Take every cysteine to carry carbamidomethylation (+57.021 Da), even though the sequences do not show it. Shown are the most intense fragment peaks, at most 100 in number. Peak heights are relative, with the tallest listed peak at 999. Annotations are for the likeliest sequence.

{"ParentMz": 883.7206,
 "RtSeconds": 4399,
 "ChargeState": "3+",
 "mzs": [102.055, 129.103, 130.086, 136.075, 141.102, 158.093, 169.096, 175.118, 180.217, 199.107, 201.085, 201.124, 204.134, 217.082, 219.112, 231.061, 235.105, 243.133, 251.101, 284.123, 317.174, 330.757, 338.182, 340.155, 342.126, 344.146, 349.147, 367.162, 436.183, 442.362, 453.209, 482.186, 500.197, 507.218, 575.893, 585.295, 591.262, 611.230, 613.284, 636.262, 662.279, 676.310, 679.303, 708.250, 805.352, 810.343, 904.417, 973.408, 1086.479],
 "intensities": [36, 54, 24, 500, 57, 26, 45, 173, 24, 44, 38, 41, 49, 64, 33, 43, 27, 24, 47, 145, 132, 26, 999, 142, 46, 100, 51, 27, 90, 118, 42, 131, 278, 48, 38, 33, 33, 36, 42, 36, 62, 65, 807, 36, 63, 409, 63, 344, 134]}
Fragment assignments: y(1) at 175.12, y(2) at 338.18, y(3) at 453.21, y(5) at 679.30, y(5) 2+ at 340.16, y(6) at 810.34, y(7) at 973.41, y(8) at 1086.48, b(4) at 436.18, b(5) at 507.22, b(6) at 636.26, y(1)-NH3 at 158.09, y(5)-NH3 at 662.28, internal PA-CO at 141.10, internal PA at 169.10, internal AE at 201.09, internal DT at 217.08, internal YA at 235.11, internal EI at 243.13, internal PAD at 284.12, internal PED at 342.13, internal NYA at 349.15, internal PADTD at 500.20, internal PADTDL at 613.28, immonium E at 102.06, immonium Y at 136.08
Potential peptides:
- ASNYAEIWEPADTDLYMPEDYR - probable
Bond coverage: 10 of 21 | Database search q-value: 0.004 | From protein: Major surface protein (HMPREF9195_00983, A0AA87NTL4) | Neutral mass: 2648.140 Da

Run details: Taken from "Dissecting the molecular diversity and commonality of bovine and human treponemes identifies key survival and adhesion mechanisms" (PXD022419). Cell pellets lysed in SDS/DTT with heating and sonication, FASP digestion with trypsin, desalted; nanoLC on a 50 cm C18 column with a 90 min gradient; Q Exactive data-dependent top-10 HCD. Experimental condition: material: cell pellet. Protein digestion was performed with trypsin. The peptides were measured on Q Exactive.